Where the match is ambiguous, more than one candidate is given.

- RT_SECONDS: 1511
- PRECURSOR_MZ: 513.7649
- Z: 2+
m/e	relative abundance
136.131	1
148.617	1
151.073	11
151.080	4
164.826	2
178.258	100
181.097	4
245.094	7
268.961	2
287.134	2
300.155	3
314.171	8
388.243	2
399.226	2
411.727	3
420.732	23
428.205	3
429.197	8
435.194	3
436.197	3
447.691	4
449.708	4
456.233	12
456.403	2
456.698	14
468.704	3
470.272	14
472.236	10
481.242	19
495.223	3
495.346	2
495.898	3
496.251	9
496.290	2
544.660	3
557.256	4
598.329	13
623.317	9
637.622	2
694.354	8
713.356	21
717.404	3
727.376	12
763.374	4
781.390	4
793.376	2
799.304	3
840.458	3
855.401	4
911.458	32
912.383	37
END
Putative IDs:
1. GEIEQRPTP (prob. 0.99)
Modifications: none | Chemical formula: C43H71N13O16 | Theoretical neutral mass: 1025.5142 Da | Error: +1.0 ppm | Intensity explained: 35% | Protein's organism: Homo sapiens
Assignments:
| m/z | ion |
|---|---|
| 911.458 | b8+ |
| 420.732 | y7++ |
| 713.356 | b6+ |
| 470.272 | y4+ |
| 598.329 | y5+ |
| 727.376 | y6+ |
| 456.233 | b8++ |
| 429.197 | b4+ |
| 314.171 | y3+ |
| 557.256 | b5+ |
| 840.458 | y7+ |
| 411.727 | y7-H2O++ |
| 300.155 | b3+ |
| 793.376 | b7-NH3+ |

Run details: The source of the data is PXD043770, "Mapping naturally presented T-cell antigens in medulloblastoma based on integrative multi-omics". The sample was prepared from Homo sapiens. The sample: material: brain tumor tissue; clinical group: medulloblastoma; extract: HLA class I immunoprecipitation (W6/32). Data were acquired on peptides that had not been treated with a protease. Note that the data were acquired on Orbitrap Fusion Lumos with CID fragmentation.